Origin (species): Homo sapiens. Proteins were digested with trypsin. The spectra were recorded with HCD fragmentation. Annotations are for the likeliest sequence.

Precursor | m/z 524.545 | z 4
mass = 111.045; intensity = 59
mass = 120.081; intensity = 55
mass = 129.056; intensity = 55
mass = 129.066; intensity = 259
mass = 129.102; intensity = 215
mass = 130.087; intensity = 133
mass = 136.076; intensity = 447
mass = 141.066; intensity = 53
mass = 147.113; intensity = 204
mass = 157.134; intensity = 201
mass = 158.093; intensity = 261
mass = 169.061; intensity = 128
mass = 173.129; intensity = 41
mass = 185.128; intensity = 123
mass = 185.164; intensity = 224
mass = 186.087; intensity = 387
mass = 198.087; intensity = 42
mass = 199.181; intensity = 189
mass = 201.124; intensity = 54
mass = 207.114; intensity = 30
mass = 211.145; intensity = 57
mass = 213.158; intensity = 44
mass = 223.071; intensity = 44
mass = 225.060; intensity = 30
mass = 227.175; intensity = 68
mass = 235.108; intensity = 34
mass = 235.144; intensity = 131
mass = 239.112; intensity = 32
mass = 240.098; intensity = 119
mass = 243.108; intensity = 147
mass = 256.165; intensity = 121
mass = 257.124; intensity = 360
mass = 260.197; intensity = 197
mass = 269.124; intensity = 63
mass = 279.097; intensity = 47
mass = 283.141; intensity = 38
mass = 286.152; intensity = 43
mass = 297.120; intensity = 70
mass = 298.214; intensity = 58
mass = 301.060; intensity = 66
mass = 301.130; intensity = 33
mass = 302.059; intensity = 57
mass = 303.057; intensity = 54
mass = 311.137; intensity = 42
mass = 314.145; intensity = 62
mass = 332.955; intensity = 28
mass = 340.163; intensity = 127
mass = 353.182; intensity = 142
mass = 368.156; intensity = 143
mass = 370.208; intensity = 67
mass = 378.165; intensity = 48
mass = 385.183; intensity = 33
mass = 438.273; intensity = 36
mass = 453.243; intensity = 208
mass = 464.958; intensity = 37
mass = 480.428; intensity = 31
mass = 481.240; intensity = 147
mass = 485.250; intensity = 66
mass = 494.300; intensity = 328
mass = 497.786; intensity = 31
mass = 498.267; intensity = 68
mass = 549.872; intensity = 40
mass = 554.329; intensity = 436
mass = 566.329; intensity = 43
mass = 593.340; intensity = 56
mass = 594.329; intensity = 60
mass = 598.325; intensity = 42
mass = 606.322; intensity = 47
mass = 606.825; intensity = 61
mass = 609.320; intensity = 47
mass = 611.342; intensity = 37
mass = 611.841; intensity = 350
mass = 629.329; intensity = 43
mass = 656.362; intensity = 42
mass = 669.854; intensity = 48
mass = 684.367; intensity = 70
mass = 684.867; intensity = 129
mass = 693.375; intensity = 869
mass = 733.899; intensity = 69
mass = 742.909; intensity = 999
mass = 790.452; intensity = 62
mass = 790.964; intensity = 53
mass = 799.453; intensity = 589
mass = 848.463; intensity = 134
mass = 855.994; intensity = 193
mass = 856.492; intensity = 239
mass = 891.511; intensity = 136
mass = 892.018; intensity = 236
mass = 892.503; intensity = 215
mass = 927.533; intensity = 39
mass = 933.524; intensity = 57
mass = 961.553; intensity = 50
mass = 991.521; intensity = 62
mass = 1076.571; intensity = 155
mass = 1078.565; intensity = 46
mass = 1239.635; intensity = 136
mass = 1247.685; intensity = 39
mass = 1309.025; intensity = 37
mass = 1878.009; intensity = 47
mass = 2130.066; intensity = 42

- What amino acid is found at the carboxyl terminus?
  Lysine [K].

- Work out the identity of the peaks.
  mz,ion
147.113,y1 +K
260.197,y2 +L
494.300,y4 +SF
609.320,y5 +D
497.786,y8++ +TRK
554.329,y9++ +I
611.841,y10++ +D
693.375,y11++ +Y
742.909,y12++ +V
799.453,y13++ +L
855.994,y14++ +L
891.511,y15++ +A
656.362,y17+++ +NA
129.066,b2 +GA
243.108,b3 +N
314.145,b4 +A
385.183,b5 +A
498.267,b6 +L
129.102,y1-H2O
130.087,y1-NH3
684.367,y11-H2O++
684.867,y11-NH3++
733.899,y12-H2O++
790.452,y13-H2O++
297.120,b4-NH3
368.156,b5-NH3
481.240,b6-NH3
593.340,b7-H2O
594.329,b7-NH3
286.152,a4
157.134,internal-AL-CO
158.093,internal-AN-CO
185.128,internal-AL
185.164,internal-LV-CO
186.087,internal-AN
199.181,internal-LL-CO
207.114,internal-SF-CO
213.158,internal-LV
227.175,internal-LL
235.108,internal-SF
256.165,internal-AAL
257.124,internal-ANA
279.097,internal-YD
298.214,internal-ALL
370.208,internal-NAAL
378.165,internal-VYD
120.081,immonium F
136.076,immonium Y
856.492,y14++ M+1
892.018,y15++ M+1

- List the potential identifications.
  GANAALLVYDITRKDSFLK
Certainty: 99%

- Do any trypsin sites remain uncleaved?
  Cleavage did not occur after R13 and K14; the total is 2.

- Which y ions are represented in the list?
  y1, y2, y4, y5, y8, y9, y10, y11, y12, y13, y14, y15 and y17.